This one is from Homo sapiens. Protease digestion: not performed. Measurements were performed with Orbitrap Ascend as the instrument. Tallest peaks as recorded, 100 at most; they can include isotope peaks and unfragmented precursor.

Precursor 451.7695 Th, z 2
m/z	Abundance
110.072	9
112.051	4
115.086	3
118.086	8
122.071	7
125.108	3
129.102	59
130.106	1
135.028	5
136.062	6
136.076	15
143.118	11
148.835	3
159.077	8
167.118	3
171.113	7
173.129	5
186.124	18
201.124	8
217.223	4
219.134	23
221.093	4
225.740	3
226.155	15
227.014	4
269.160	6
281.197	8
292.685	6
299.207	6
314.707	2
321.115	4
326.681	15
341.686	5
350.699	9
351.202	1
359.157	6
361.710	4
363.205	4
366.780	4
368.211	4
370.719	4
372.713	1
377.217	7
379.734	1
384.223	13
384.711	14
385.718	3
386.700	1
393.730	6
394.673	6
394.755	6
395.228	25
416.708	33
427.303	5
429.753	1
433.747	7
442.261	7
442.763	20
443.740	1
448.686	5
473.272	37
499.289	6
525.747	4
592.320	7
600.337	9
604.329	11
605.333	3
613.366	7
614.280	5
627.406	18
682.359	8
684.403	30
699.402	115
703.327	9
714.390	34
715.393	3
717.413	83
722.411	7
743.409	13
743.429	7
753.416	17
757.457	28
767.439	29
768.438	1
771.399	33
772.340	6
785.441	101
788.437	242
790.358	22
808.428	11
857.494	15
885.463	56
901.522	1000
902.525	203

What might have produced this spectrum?
GKLKGEATV, 99%

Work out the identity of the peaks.
y1 118.086; b2 186.124; y2-H2O 201.124; y2 219.134; b3-H2O 281.197; b3 299.207; y7-NH3++ 350.699; y7-NH3++ isotope 351.202; internal GEAT 359.157; b8-H2O++ 384.223; b4 427.303; p-H2O++ 442.763; y6 604.329; y6 isotope 605.333; b6 613.366; b7 684.403; y7-H2O 699.402; y7 717.413; b8-H2O 767.439; b8-H2O isotope 768.438; p 902.525

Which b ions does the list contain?
b2, b3, b4, b6 and b7.

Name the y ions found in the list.
y1, y2, y6 and y7.

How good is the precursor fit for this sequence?
Referenced to the computed m/z of 451.7689, the error is +1.3 ppm.

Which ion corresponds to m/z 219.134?
For m/z 219.134, the assignment is y2: the last 2 residues (TV), charge 1+.